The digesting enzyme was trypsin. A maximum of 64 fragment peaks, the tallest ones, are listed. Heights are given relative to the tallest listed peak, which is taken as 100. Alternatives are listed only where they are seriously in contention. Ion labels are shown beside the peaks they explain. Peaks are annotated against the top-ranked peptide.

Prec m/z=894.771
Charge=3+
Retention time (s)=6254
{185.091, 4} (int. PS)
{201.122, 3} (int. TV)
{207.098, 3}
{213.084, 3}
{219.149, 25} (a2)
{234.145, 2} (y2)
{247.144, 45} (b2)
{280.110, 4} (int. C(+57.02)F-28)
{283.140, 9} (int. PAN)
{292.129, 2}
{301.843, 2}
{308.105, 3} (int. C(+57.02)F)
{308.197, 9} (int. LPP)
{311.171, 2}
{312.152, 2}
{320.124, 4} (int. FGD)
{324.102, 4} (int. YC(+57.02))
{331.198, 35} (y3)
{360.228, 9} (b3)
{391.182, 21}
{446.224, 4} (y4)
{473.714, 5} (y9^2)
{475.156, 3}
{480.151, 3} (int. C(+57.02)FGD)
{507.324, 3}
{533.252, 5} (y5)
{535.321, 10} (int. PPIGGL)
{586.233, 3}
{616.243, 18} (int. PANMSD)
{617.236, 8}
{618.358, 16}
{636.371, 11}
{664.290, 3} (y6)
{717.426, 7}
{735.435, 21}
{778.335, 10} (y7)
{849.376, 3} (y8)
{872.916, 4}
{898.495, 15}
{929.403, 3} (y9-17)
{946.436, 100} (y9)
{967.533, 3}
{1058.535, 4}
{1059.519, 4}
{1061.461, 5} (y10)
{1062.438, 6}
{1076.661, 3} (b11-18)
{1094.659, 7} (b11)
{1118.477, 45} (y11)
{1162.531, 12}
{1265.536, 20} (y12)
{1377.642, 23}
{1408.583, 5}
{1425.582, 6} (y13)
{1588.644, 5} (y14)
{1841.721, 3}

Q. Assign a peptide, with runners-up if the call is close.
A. VFLPPIGGLTVYC(+57.02)FGDPANMSDPSK
Posterior probability: 99%

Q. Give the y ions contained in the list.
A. y2, y3, y4, y5, y6, y7, y8, y9, y10, y11, y12, y13 and y14.